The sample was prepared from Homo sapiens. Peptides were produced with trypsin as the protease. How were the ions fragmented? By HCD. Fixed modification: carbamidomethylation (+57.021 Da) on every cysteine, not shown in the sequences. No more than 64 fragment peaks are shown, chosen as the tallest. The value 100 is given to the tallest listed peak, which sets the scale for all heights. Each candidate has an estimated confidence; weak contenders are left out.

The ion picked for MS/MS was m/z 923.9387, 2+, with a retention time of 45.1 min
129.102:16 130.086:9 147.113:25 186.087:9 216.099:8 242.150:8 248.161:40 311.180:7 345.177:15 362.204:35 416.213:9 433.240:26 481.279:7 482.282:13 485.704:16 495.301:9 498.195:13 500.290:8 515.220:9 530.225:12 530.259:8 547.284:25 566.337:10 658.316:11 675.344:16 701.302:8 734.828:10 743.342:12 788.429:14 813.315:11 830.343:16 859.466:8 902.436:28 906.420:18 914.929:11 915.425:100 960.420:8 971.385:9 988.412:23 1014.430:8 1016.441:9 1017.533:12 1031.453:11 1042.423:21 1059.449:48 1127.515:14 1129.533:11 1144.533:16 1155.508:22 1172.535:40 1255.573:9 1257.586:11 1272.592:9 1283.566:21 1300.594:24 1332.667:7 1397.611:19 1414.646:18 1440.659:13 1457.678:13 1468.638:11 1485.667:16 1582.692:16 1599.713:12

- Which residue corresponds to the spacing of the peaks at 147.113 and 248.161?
  A residue mass of 101.048, that of threonine (T), matches the observed gap of 101.048.

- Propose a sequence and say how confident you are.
  [Carbamyl]-GREEWESAALQNANTK
Estimated probability: 99%

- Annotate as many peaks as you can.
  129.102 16 y1-18
130.086 9 y1-17
147.113 25 y1
186.087 9 internal NA
216.099 8 internal NT
242.150 8 internal LQ
248.161 40 y2
311.180 7 ?
345.177 15 y3-17
362.204 35 y3
416.213 9 y4-17
433.240 26 y4
481.279 7 ?
482.282 13 ?
485.704 16 b8-18^2
495.301 9 ?
498.195 13 b4-17
500.290 8 ?
515.220 9 b4
530.225 12 b9^2
530.259 8 y5-17
547.284 25 y5
566.337 10 ?
658.316 11 y6-17
675.344 16 y6
701.302 8 b5
734.828 10 b13-17^2
743.342 12 b13^2
788.429 14 y7
813.315 11 b6-17
830.343 16 b6
859.466 8 y8
902.436 28 ?
906.420 18 ?
914.929 11 precursor-18^2
915.425 100 precursor-17^2
960.420 8 a8
971.385 9 b8-17
988.412 23 b8
1014.430 8 ?
1016.441 9 ?
1017.533 12 y10
1031.453 11 a9
1042.423 21 b9-17
1059.449 48 b9
1127.515 14 ?
1129.533 11 ?
1144.533 16 a10
1155.508 22 b10-17
1172.535 40 b10
1255.573 9 ?
1257.586 11 ?
1272.592 9 a11
1283.566 21 b11-17
1300.594 24 b11
1332.667 7 y12
1397.611 19 b12-17
1414.646 18 b12
1440.659 13 ?
1457.678 13 a13
1468.638 11 b13-17
1485.667 16 b13
1582.692 16 b14-17
1599.713 12 b14

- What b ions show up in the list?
  b4, b5, b6, b8, b9, b10, b11, b12, b13 and b14.

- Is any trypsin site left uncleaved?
  Total missed: 1 (after R2).

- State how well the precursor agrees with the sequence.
  The computed m/z is 923.9376; the error is therefore +1.2 ppm.

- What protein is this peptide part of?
  E3 ubiquitin-protein ligase UBR4 (UBR4, Q5T4S7), residues 4900 to 4915.